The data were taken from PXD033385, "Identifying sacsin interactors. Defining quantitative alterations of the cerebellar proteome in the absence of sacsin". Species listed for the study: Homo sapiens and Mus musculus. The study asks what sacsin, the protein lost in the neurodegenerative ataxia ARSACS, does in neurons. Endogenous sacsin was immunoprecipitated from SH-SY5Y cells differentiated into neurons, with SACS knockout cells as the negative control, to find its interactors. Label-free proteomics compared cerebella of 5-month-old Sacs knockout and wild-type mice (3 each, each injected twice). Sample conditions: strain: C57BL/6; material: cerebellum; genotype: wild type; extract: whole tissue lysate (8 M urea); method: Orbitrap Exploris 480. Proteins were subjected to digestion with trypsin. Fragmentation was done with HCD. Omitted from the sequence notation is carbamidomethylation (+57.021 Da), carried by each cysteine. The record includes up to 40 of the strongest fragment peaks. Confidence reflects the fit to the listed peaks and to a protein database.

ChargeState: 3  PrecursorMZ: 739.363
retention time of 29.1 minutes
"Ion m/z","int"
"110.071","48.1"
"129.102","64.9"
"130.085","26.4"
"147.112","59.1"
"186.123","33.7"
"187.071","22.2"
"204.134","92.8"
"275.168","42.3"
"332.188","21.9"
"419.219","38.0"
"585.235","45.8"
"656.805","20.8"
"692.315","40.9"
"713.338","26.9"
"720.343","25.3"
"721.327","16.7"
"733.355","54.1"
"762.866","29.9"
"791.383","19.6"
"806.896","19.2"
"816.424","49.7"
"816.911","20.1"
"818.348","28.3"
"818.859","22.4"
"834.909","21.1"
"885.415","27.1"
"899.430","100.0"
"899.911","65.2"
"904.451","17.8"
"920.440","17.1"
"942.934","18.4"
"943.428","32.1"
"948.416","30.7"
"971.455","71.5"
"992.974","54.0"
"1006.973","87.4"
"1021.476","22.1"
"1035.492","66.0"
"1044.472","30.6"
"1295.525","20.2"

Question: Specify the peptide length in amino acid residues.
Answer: The peptide has 21 residues.

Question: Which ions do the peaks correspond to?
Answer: y1-H2O = 129.102 | y1-NH3 = 130.085 | y1 = 147.112 | y2-H2O = 186.123 | GE internal = 187.071 | y2 = 204.134 | y3 = 275.168 | y4 = 332.188 | y5 = 419.219 | b5 = 585.235 | b11++ = 656.805 | y8 = 692.315 | b12++ = 713.338 | parent-H2O+++ = 733.355 | y9 = 791.383 | y16++ = 816.424 | b15++ = 834.909 | b16++ = 899.430 | b17++ = 942.934 | b17++ isotope = 943.428 | b18++ = 971.455 | b19++ = 1006.973 | b20++ = 1035.492

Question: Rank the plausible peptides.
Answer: [Gln->pyro-Glu]-QMARDERNQSIIVSGESGAGK
Probability: 99%

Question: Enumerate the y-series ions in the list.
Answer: y1, y2, y3, y4, y5, y8, y9 and y16.